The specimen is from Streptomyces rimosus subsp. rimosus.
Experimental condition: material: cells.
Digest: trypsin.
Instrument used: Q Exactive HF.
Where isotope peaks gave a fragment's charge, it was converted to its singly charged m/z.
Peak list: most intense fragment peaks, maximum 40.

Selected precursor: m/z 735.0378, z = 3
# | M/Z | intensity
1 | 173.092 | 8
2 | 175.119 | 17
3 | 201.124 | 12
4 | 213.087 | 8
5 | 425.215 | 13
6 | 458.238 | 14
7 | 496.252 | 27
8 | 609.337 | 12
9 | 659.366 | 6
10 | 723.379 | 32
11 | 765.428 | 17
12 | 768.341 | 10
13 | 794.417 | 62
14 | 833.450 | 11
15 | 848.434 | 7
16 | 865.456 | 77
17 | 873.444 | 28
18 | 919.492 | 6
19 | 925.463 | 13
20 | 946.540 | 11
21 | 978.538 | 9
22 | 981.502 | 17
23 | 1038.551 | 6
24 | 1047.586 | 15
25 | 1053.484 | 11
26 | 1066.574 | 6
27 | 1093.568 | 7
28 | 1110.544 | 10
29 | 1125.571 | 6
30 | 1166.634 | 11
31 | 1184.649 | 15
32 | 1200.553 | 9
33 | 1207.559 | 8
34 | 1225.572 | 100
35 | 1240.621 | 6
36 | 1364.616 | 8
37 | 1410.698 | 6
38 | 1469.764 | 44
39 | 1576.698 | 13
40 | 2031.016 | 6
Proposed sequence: TAERPPLTDEDIAANLASYR
Confidence: 0.99
Calculated mass: 2202.0917 Da; Matched intensity: 67%; Cleavages seen: 13 of 19; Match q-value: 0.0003; Organism: Streptomyces rimosus; Measured neutral mass: 2202.092 Da; Residues whose order the peaks leave open: T1-A2, E3-R4, P5-L7, T8-D9, S18-Y19
Matched peaks: 173.092 (b2), 175.119 (y1), 425.215 (y3), 458.238 (b4), 496.252 (y4), 609.337 (y5), 723.379 (y6), 765.428 (b7), 794.417 (y7), 848.434 (y8-17), 865.456 (y8), 873.444 (y16(2+)), 978.538 (y9), 981.502 (b9), 1093.568 (y10), 1110.544 (b10), 1207.559 (b11-18), 1225.572 (b11), 2031.016 (y18)